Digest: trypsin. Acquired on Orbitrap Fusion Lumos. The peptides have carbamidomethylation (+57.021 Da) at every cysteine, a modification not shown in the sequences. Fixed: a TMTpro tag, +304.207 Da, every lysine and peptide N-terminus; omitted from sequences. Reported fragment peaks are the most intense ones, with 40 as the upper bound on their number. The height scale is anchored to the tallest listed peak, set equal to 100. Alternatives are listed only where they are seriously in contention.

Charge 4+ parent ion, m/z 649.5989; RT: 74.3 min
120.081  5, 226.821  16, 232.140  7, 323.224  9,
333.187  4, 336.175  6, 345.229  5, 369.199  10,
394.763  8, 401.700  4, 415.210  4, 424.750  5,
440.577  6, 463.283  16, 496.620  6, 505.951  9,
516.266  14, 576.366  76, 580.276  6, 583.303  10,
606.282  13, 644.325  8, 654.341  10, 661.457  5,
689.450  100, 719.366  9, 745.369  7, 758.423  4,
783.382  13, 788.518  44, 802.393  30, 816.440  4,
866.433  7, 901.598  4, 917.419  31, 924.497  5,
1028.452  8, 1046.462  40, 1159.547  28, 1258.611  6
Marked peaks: y3 = 333.187, y6 = 606.282, y7 = 719.366, y8 = 866.433, b2 = 583.303, b3 = 654.341, b4 = 783.382, Imm-F = 120.081
Sequence: YDAEPGKFNVFIGTDSAR 90%
Modifications: only the fixed ones
Chemical formula: C105[13C]14H181N25[15N]4O35
Theoretical neutral mass: 2594.3626 Da
Explained intensity: 12%
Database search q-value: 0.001
Neutral mass: 2594.366 Da
Likely also present: SALLVLEDGTQFHGR (3+), giving y2 = 232.140, y3 = 369.199, b2 = 463.283, y4 = 516.266, b3 = 576.366, y5 = 644.325, b4 = 689.450, y6 = 745.369, b5 = 788.518, y7 = 802.393, b6 = 901.598, y8 = 917.419, y9 = 1046.462, y10 = 1159.547, y11 = 1258.611